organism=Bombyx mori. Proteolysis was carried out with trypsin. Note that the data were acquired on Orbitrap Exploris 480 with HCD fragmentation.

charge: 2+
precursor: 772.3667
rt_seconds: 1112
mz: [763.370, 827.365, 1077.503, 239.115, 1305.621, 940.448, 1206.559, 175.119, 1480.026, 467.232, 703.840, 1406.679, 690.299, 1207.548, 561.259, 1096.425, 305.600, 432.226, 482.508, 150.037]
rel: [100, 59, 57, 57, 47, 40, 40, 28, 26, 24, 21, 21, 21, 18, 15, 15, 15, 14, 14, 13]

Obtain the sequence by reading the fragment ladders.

The precursor ion (m/z 772.3667, charge 2+) has a neutral mass of 1542.719 Da.

y ions: C-terminus first, starting mass water plus a proton (19.018):
y1 175.119: +156.101 = R
y3 432.226: +257.107 = perhaps A + W, or E + Q (order unknown)
y4 561.259: +129.033 = E
y5 690.299: +129.040 = E
y6 827.365: +137.066 = H
y7 940.448: +113.083 = L/I
y8 1077.503: +137.055 = H
y9 1206.559: +129.056 = E
y10 1305.621: +99.062 = V
y11 1406.679: +101.058 = T
The whole peptide (MH+) lies 137.05 above the last y ion, matching H

b-ion series, N-terminus onward, starting at 1.007 (a proton):
b2 239.115: +238.108 = perhaps H + T (order unknown)
b4 467.232: +228.117 = perhaps D + L/I, or E + V (order unknown)

That gives HTVEHLHEE{257.107}R; these steps do not settle the rest. Any L could be I.

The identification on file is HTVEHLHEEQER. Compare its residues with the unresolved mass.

The gap of 257.107 is QE, calculated 257.101.
Calculated mass 1542.718 Da; observed 1542.719 Da.

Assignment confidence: secure, 99%
Interpreted peaks: parent-H2O^2 763.370; y6 827.365; y8 1077.503; b2 239.115; y10 1305.621; y7 940.448; y9 1206.559; y1 175.119; b4 467.232; y11^2 703.840; y11 1406.679; y5 690.299; y4 561.259; y3 432.226